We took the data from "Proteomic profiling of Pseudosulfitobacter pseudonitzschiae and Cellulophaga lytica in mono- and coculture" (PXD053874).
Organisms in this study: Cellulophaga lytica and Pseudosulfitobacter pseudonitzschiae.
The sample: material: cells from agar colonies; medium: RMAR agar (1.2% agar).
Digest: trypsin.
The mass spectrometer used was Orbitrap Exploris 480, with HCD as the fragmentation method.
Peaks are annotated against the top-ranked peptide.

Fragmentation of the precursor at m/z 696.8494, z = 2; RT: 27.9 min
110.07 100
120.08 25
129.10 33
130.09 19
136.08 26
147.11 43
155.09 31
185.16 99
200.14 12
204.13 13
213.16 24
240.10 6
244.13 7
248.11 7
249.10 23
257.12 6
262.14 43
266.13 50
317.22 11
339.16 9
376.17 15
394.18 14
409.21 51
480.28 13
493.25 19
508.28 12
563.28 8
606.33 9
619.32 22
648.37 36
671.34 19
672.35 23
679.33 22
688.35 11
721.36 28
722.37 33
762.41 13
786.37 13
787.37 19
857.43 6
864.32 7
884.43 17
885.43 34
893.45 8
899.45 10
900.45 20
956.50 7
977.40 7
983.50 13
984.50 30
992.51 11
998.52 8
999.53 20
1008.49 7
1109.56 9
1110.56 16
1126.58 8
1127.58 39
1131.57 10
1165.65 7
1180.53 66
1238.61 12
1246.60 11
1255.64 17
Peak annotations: 147.11 = y1, 204.13 = y2, 317.22 = y3, 480.28 = y4, 648.37 = y6, 762.41 = y7, 893.45 = y8, 1008.49 = y9, 1180.53 = y11, 213.16 = b2, 129.10 = y1-H2O, 130.09 = y1-NH3, 185.16 = a2, 136.08 = immonium Y
Top hit: VIGDDMNPAYLGK
P(correct): 99%
Chemical formula: C61H97N15O20S
Calculated monoisotopic mass: 1391.6755 Da
Precursor mass error: +6.3 ppm
Bonds covered: 9 of 12
Protein match: DUF4252 domain-containing protein (Celly_0148, F0RG23)
Organism: Cellulophaga lytica
Stretches of unproven order: V1-I2, G3-D4, P8-A9
Likely also present: HQQVIDYVFDK/2 at m/z 696.35, with 262.14 = y2, 266.13 = b2, 394.18 = b3, 409.21 = y3, 493.25 = b4, 508.28 = y4, 606.33 = b5, 671.34 = y5, 721.36 = b6, 786.37 = y6, 884.43 = b7, 899.45 = y7, 983.50 = b8, 998.52 = y8, 1126.58 = y9